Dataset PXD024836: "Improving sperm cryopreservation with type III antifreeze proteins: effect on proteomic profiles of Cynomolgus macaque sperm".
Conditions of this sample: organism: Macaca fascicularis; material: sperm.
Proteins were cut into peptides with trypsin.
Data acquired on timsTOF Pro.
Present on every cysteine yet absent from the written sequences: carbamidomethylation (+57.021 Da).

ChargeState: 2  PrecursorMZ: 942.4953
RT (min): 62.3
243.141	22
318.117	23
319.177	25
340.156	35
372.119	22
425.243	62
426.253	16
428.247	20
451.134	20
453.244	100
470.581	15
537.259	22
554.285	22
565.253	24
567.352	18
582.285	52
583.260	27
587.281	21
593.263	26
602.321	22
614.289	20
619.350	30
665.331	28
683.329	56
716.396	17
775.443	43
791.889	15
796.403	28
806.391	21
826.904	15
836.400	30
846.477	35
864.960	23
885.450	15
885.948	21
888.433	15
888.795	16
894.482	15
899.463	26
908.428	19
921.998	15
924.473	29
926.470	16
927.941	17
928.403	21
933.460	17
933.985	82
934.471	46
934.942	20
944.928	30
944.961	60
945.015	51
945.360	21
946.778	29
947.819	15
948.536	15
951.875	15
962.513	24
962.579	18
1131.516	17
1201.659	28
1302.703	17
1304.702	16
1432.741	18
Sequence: PQNIETLQNAGVM[+15.9949]ALLR [tentative]; else PQNIETLQNAGVMSLLR [speculative]
Neutral mass: 1882.976 Da
Identified fragments for the leading candidate:
243.141	22 n/a
318.117	23 n/a
319.177	25 n/a
340.156	35 b3
372.119	22 n/a
425.243	62 a4
426.253	16 n/a
428.247	20 n/a
451.134	20 n/a
453.244	100 b4
470.581	15 n/a
537.259	22 n/a
554.285	22 a5
565.253	24 b5-NH3
567.352	18 n/a
582.285	52 b5
583.260	27 n/a
587.281	21 n/a
593.263	26 n/a
602.321	22 y5-NH3
614.289	20 n/a
619.350	30 y5
665.331	28 b6-H2O
683.329	56 b6
716.396	17 n/a
775.443	43 y7
791.889	15 n/a
796.403	28 b7
806.391	21 n/a
826.904	15 n/a
836.400	30 n/a
846.477	35 y8
864.960	23 n/a
885.450	15 y16-NH3^2
885.948	21 y16-NH3^2 iso1
888.433	15 n/a
888.795	16 n/a
894.482	15 n/a
899.463	26 n/a
908.428	19 n/a
921.998	15 n/a
924.473	29 b8
926.470	16 n/a
927.941	17 n/a
928.403	21 n/a
933.460	17 n/a
933.985	82 precursor-NH3^2
934.471	46 n/a
934.942	20 n/a
944.928	30 n/a
944.961	60 n/a
945.015	51 n/a
945.360	21 n/a
946.778	29 n/a
947.819	15 n/a
948.536	15 n/a
951.875	15 n/a
962.513	24 n/a
962.579	18 n/a
1131.516	17 n/a
1201.659	28 y11
1302.703	17 y12
1304.702	16 n/a
1432.741	18 n/a